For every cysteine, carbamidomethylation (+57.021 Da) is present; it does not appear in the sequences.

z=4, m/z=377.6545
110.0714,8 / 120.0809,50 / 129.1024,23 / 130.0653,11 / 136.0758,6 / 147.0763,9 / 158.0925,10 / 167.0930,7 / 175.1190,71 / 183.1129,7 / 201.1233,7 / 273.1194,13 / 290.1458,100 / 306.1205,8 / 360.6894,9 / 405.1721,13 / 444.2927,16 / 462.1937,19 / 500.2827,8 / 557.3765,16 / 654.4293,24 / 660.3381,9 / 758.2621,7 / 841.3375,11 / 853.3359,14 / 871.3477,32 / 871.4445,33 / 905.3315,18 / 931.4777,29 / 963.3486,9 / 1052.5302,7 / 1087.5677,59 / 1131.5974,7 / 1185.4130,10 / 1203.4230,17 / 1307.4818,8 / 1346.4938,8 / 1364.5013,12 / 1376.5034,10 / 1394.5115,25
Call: LSSQEAASSFGDDR, carrying a calcium ion in place of two protons (+37.947 Da) at an undetermined site
Posterior probability: 40%
Precursor neutral mass: 1506.589 Da
Ion assignments:
120.0809 → Imm-F
158.0925 → y1-NH3
175.1190 → y1
183.1129 → b2-H2O
201.1233 → b2
273.1194 → y2-NH3
290.1458 → y2
405.1721 → y3
462.1937 → y4
1203.4230 → y11-NH3
1307.4818 → y12
1376.5034 → y13-H2O
1394.5115 → y13

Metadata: Sampled organism(s): Homo sapiens. Conditions of this sample: strain: Jurkat T cells with Raji B cells; material: cell lysate; extract: Strep-Tactin affinity purification of PD-1 complexes. enzyme=trypsin. Instrument | Orbitrap Fusion Lumos. Fragments with a clear isotope pattern were recalculated as singly charged ions.